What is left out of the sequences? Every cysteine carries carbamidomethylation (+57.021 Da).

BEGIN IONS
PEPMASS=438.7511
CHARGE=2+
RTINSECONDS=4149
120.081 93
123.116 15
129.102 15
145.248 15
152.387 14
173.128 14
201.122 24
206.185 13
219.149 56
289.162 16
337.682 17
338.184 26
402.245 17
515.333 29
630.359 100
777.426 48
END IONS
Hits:
1) VFDIINR: 0.50
2) VFDLLNR: 0.50
Observed mass: 875.488 Da
Assigned peaks, taking the likeliest candidate:
F immonium 120.081
a2 219.149
y2 289.162
y3 402.245
y4 515.333
y5 630.359
y6 777.426

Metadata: Species in the dataset: Ramazzottius varieornatus and Hypsibius exemplaris. Storage cells from 100 starved adults per replicate isolated in HBSS, filtered (35 µm), processed with iST kit (lysis, trypsin digestion); nanoLC C18 120 min gradient, Orbitrap Exploris 480 with FAIMS (CV -45/-60), DDA HCD. Recorded for this sample: material: storage cells; treatment: starved 48 h. Protease for the digest: trypsin. The fragmentation method was HCD, and the measurements were made on Orbitrap Exploris 480.